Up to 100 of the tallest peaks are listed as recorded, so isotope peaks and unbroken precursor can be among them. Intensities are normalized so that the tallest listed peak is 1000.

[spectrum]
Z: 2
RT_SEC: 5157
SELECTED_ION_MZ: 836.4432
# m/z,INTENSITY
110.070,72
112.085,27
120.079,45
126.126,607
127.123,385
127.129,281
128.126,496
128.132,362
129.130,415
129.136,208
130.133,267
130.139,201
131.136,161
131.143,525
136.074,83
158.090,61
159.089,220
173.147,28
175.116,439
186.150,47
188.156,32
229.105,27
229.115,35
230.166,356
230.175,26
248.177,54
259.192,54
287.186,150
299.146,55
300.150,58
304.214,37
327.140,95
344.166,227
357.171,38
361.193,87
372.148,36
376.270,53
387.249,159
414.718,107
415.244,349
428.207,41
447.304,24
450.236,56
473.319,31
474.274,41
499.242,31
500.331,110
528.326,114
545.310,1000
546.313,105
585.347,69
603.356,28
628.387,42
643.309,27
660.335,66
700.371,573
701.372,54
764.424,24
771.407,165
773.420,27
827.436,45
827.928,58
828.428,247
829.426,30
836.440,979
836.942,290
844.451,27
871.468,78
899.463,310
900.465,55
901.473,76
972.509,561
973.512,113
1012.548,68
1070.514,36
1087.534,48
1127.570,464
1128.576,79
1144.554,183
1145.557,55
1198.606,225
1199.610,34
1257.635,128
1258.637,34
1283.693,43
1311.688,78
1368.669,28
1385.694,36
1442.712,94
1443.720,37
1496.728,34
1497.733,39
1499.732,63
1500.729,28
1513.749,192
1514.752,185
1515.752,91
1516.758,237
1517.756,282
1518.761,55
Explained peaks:
immonium R-NH3	112.09
tag reporter	126.13
tag reporter	127.12
tag reporter	127.13
tag reporter	128.13
tag reporter	128.13
tag reporter	129.13
tag reporter	129.14
tag reporter	130.13
tag reporter	130.14
tag reporter	131.14
tag reporter	131.14
y1-NH3	158.09
immonium W	159.09
y1	175.12
internal-LD	229.12
whole tag	230.17
a1	259.19
b1	287.19
internal-ALD	300.15
y2-NH3	344.17
internal-LGDA	357.17
y2	361.19
a2	387.25
b2	415.24
y3	474.27
a3	500.33
b3	528.33
y4	545.31
y4 isotope	546.31
b4	585.35
y5-NH3	643.31
y5	660.34
b5	700.37
b5 isotope	701.37
b6	771.41
y6	773.42
p-H2O++	827.44
p-NH3++	827.93
b7	828.43
b7 isotope	829.43
p++	836.44
p++ isotope	836.94
y7	844.45
a8	871.47
b8	899.46
b8 isotope	900.47
y8	901.47
y9	972.51
y9 isotope	973.51
b9	1012.55
y10-NH3	1070.51
y10	1087.53
b10	1127.57
b10 isotope	1128.58
y11	1144.55
y11 isotope	1145.56
b11	1198.61
b11 isotope	1199.61
y12	1257.64
y12 isotope	1258.64
a12	1283.69
b12	1311.69
y13-NH3	1368.67
y13	1385.69
Suggested sequence: [+229.1629]-GQLGDAGALDAIWR, firm
Modifications: a TMT 6/10/11-plex tag on the N-terminus | Matched intensity: 84% | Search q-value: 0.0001 | Source protein: Tyrosine-protein phosphatase non-receptor type 23 (Ptpn23, Q6PB44) | Residues: 1239-1252 | Species: Mus musculus

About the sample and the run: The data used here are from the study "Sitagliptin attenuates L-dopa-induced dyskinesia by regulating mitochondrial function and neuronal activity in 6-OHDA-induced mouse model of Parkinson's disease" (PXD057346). Origin (species): Mus musculus. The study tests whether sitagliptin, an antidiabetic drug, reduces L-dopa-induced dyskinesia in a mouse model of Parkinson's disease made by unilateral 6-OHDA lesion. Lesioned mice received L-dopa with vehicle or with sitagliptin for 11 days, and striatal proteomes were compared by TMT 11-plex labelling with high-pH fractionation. Experimental condition: run type: fraction series; material: striatum; mixed conditions: vehicle + L-dopa and sitagliptin + L-dopa; fraction: fraction 01. Protease: trypsin. MS2 spectra: HCD, acquired on Orbitrap Exploris 240.